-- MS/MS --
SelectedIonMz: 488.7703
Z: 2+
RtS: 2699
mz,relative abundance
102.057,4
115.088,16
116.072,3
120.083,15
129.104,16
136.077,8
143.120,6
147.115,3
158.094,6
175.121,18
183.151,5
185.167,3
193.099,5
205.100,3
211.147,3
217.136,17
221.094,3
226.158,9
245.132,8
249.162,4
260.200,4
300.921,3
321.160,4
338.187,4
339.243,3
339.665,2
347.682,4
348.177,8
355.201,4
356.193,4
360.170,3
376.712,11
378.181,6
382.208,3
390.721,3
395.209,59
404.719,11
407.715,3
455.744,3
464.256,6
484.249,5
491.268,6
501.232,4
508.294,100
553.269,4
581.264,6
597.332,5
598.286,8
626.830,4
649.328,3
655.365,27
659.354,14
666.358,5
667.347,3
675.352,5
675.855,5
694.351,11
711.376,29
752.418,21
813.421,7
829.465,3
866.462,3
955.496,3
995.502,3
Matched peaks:
175.121 y1
120.083 Imm-F
659.354 y7
158.094 y1-17
829.465 y9
205.100 b2
Leading candidate: FGIGADIAGR, probability 0.90
Modifications: none | Formula: C43H69N13O13 | Error: +12.5 ppm | Matched intensity: 10% | Residues the ladder does not order: G4-G9

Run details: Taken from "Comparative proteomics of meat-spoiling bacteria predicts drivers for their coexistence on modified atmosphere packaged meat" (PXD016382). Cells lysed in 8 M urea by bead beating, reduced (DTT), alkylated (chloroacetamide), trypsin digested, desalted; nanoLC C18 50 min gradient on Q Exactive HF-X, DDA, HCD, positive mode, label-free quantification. Sample details: material: bacterial cells; medium: meat simulation medium; time: exponential growth phase. Peptides were generated by digestion with trypsin. MS2 spectra: HCD, acquired on Q Exactive HF-X.